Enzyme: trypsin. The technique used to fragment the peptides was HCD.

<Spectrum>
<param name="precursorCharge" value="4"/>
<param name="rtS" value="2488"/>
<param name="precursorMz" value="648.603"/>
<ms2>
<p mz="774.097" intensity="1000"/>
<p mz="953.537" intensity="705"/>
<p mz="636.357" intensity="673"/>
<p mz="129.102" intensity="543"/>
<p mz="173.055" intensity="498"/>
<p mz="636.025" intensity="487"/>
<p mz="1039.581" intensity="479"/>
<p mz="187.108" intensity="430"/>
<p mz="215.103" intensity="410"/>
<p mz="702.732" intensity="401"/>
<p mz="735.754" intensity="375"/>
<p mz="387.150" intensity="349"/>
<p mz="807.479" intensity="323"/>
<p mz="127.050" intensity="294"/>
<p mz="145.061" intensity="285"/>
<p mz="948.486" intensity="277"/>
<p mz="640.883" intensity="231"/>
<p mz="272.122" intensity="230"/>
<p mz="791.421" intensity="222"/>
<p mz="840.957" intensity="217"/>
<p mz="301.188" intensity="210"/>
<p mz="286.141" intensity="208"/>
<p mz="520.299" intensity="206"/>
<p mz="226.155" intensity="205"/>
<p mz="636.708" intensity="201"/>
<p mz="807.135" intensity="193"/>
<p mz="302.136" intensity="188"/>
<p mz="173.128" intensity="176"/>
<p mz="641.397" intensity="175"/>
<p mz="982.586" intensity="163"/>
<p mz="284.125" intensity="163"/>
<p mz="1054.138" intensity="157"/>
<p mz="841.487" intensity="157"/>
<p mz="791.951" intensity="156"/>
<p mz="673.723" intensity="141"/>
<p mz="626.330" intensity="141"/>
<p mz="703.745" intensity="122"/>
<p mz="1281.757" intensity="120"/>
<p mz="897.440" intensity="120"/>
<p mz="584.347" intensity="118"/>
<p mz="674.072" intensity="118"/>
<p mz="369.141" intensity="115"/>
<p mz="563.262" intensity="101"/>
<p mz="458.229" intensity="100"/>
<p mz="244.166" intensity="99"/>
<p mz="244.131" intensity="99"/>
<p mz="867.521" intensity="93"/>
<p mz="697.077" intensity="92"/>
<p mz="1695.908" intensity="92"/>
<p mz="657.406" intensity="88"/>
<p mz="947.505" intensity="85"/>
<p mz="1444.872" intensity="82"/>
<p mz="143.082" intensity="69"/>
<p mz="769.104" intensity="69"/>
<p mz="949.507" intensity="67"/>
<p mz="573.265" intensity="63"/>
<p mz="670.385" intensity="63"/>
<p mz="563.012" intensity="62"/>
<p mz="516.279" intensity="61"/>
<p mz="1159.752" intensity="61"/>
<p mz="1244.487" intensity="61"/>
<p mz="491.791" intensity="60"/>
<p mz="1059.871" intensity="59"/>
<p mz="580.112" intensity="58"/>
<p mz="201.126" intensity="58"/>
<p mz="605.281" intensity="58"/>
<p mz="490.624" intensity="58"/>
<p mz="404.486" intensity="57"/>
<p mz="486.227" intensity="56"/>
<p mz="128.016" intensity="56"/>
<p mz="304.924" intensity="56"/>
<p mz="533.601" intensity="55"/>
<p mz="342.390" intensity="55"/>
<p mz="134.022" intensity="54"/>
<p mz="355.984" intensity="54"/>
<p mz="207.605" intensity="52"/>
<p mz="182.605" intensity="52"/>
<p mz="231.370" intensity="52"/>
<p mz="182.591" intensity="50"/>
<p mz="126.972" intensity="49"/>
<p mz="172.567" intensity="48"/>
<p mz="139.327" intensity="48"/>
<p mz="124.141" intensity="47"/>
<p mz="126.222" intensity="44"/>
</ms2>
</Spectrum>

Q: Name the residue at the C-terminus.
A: K = lysine.

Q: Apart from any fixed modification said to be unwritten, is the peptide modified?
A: Nope.

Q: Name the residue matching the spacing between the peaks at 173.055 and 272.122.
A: A difference of 99.067 is observed; it matches valine (V), residue mass 99.068.

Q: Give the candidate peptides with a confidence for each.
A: GDVDVSLPKVEGDLKGPEVDIKGPK, probability 99%

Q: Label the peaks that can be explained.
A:
244.166  y2
301.188  y3
657.406  y6
491.791  y9++
1039.581  y10
520.299  y10++
584.347  y11++
640.883  y12++
791.421  y15++
840.957  y16++
953.537  y18++
636.025  y18+++
673.723  y19+++
702.732  y20+++
735.754  y21+++
774.097  y22+++
807.135  y23+++
173.055  b2
272.122  b3
387.150  b4
486.227  b5
129.102  y1-H2O
226.155  y2-H2O
369.141  b4-H2O
145.061  a2
244.131  a3
187.108  VS internal
215.103  DV internal
284.125  GPE internal
286.141  VEG internal
302.136  DVS internal
636.357  y18+++ iso1

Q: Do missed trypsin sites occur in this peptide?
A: The count is 3, after K9, K15 and K22.

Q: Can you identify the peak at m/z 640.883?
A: The peak at m/z 640.883 belongs to y12++, i.e. the last 12 residues (LKGPEVDIKGPK), charge 2+.

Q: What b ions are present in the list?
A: b2, b3, b4 and b5.

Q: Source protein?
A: Neuroblast differentiation-associated protein AHNAK (AHNAK, Q09666), residues 2595 to 2619.